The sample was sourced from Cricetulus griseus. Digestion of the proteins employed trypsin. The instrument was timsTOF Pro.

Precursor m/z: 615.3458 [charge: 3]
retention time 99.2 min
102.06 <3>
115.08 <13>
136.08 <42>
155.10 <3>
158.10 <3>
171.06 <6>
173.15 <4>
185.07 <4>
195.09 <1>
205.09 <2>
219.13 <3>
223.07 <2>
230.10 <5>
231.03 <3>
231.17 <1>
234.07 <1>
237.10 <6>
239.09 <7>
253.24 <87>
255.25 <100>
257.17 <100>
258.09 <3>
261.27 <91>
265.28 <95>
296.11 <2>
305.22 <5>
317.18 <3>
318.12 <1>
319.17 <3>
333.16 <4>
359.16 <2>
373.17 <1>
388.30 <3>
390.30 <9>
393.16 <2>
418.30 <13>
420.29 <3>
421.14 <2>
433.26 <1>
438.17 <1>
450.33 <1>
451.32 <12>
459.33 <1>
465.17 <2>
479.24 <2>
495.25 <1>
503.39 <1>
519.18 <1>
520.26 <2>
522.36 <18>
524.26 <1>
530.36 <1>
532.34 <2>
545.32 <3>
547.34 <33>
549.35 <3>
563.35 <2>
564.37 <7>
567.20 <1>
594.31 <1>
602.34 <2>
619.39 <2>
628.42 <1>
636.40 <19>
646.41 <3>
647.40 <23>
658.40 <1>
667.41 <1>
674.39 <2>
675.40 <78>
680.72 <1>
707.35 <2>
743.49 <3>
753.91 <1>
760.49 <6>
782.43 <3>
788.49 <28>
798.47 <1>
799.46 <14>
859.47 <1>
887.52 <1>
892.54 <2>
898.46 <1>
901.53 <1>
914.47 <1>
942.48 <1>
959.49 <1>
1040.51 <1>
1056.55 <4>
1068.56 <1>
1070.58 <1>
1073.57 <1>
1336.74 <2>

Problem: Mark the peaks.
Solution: 451.32 = y1 +K[TMTpro] | 522.36 = y2 +A | 636.40 = y3 +N | 799.46 = y4 +Y | 959.49 = y5 +C[Carbamidomethyl] | 1056.55 = y6 +P | 418.30 = b1 +[TMTpro]-I | 547.34 = b2 +E | 675.40 = b3 +Q | 788.49 = b4 +I | 782.43 = y4-17 | 520.26 = y6-17^2 | 390.30 = a1 | 647.40 = a3 | 760.49 = a4 | 136.08 = imm. Y | 305.22 = tag ion

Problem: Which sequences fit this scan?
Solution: [TMTpro]-IEQIPC[Carbamidomethyl]YNAK[TMTpro] (very strong, 99%)

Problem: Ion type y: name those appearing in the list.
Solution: y1, y2, y3, y4, y5 and y6.

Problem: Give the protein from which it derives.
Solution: Neuronal acetylcholine receptor subunit alpha-10 (H671_3g8573, A0A061IG84), residues 1674 to 1683 (not unique: other genes encoding it, 2).

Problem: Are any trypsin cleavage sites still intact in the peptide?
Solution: There are none.